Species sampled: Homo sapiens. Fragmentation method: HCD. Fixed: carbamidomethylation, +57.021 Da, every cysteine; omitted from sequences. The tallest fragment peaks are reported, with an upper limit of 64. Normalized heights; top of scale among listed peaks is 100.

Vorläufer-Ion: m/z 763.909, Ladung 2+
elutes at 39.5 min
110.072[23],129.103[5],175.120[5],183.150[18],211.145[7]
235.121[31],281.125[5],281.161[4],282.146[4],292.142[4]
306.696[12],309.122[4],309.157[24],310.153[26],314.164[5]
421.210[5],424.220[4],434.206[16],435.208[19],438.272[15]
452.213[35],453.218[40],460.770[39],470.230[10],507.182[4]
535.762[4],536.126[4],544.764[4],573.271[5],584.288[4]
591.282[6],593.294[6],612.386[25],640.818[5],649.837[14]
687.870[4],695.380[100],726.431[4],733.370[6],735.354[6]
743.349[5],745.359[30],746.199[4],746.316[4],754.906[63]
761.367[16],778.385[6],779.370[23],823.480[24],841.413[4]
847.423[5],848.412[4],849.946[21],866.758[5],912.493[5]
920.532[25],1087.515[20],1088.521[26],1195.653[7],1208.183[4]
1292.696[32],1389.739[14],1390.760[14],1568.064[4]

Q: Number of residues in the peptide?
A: It has 14 residues.

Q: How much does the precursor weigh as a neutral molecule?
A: Neutral mass = 2 × (m/z − 1.00728) = 1525.803 Da.

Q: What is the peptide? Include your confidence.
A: HPPSSTPPNPLLNR
Chance of being right: 0.99

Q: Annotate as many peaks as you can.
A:
695.380	y13++
754.906	parent-H2O++
460.770	y8++
1292.696	y12+
235.121	b2+
612.386	y5+
920.532	y8+
309.157	internal PPN
823.480	y7+
110.072	immonium H
183.150	internal PL-CO
438.272	internal NPLL
1389.739	y13+
1195.653	y11+
211.145	internal PL
175.120	y1+
314.164	b3-H2O+
282.146	internal PPS
726.431	y6+

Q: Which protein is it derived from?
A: Voltage-dependent L-type calcium channel subunit beta-1 (CACNB1, Q02641), residues 413 to 426.

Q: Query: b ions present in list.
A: b2.

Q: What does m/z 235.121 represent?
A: Ion: b2+. m/z: 235.121. Corresponds to the first 2 residues (HP), charge 1+.